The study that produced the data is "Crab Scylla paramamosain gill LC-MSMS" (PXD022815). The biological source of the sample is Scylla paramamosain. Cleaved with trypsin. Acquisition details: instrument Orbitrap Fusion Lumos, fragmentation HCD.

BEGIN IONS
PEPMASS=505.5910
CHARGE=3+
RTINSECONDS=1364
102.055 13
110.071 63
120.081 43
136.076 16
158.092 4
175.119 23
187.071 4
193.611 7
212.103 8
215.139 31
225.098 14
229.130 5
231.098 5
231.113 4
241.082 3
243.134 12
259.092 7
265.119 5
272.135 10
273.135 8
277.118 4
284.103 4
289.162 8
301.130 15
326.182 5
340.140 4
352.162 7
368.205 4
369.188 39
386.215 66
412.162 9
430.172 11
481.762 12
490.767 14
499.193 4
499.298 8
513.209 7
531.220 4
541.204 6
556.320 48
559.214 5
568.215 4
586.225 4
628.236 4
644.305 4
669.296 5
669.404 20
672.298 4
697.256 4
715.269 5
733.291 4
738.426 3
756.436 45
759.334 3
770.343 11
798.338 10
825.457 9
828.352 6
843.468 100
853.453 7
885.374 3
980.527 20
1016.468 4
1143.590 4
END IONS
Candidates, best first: {"LEEYHSSLGLPNR": "near certain"}
Modified residues: none
Calculated monoisotopic mass: 1513.7525 Da
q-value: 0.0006
Measured neutral mass: 1513.751 Da
Termini: one end was not made by the enzyme
Residues the ladder does not order: L1-E2
Fragment matches:
y1: 175.119
y2: 289.162
y3: 386.215
y3^2: 193.611
y4: 499.298
y5: 556.320
y6: 669.404
y7: 756.436
y8: 843.468
y9: 980.527
y9^2: 490.767
y10: 1143.590
b2: 243.134
b5: 672.298
b6: 759.334
b9: 1016.468
y1-NH3: 158.092
y2-NH3: 272.135
y3-H2O: 368.205
y3-NH3: 369.188
y7-H2O: 738.426
y8-H2O: 825.457
y9-H2O^2: 481.762
b7-H2O: 828.352
a2: 215.139
a5: 644.305
internal PN: 212.103
internal HS: 225.098
internal EE-CO: 231.098
internal EE-H2O: 241.082
internal EE: 259.092
internal YH-CO: 273.135
internal YH: 301.130
internal EYH-H2O: 412.162
internal EYH: 430.172
internal EEYH: 559.214
immonium E: 102.055
immonium H: 110.071
immonium Y: 136.076